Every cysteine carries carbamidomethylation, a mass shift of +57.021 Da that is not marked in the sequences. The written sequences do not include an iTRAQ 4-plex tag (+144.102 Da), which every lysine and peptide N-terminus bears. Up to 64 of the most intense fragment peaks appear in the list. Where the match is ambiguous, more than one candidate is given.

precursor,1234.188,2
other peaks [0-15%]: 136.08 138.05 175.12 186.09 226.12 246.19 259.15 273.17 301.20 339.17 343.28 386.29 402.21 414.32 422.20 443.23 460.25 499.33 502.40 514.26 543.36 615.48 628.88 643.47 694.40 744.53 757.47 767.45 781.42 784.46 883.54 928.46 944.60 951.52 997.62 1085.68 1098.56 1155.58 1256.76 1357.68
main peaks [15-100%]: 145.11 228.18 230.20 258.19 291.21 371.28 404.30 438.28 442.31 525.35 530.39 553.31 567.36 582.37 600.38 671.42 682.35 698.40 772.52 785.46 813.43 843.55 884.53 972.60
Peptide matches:
1) ILATGANVILTTGGIDDMYLK (firm, 99%)
Mods: only the fixed ones | Calculated monoisotopic mass: 2466.3647 Da | Bond coverage: 18 of 20 | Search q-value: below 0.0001
Marked peaks: 291.21 -> y1; 145.11 -> tag ion; 404.30 -> y2; 442.31 -> b3; 785.46 -> b7; 371.28 -> b2; 884.53 -> b8; 671.42 -> b6; 698.40 -> y4; 567.36 -> y3; 258.19 -> b1; 600.38 -> b5; 813.43 -> y5; 525.35 -> b4-H2O; 582.37 -> b5-H2O; 230.20 -> a1; 928.46 -> y6; 997.62 -> b9; 1155.58 -> y9; 543.36 -> b4; 757.47 -> a7; 414.32 -> a3; 136.08 -> imm(Y); 343.28 -> a2; 767.45 -> b7-H2O; 1357.68 -> y11; 386.29 -> y2-H2O; 1098.56 -> y8; 186.09 -> internal AN

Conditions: The material is from Mus musculus. Experimental condition: material: sperm; itraq mix: Cmtm4 knockout and wild type. Enzyme used for proteolysis: trypsin. Mass spectrometer: Q Exactive.